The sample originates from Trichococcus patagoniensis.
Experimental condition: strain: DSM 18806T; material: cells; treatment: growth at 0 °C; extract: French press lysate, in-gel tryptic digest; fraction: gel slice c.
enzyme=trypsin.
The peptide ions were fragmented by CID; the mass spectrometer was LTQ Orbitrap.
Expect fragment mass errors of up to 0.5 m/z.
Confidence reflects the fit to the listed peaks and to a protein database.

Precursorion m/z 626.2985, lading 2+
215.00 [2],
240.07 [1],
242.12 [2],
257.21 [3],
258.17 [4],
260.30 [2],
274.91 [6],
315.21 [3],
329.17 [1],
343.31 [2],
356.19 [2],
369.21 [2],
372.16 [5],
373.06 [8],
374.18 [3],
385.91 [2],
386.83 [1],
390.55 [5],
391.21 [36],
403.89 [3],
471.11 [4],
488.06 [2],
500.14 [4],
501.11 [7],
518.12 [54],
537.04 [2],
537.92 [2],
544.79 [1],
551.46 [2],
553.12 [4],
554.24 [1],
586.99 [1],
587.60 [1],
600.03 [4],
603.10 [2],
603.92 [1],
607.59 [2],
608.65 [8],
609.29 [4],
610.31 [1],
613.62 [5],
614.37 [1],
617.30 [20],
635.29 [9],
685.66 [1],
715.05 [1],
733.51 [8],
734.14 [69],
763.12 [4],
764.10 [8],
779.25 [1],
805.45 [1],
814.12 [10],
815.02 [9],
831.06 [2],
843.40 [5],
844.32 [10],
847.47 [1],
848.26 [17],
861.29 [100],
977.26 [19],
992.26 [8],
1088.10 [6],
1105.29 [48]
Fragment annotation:
m/z 274.91: y2+
m/z 373.06: b3-H2O+
m/z 385.91: y3-H2O+
m/z 391.21: b3+
m/z 403.89: y3+
m/z 471.11: b4-NH3+
m/z 500.14: y4-H2O+
m/z 501.11: y4-NH3+
m/z 518.12: y4+
m/z 600.03: y5-NH3+
m/z 635.29: b5+
m/z 734.14: b6+
m/z 764.10: y6+
m/z 843.40: y7-H2O+
m/z 844.32: y7-NH3+
m/z 848.26: b7+
m/z 861.29: y7+
m/z 977.26: b8+
m/z 992.26: y8+
m/z 1105.29: b9+
What it could be:
  KMMPFVNEQQ - confident, 99%
Modified residues: none
Elemental formula: C54H86N14O16S2
Calculated monoisotopic mass: 1250.5788 Da
Cleavages seen: 8 of 9
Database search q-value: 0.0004
Species: Trichococcus patagoniensis
Precursor neutral mass: 1250.582 Da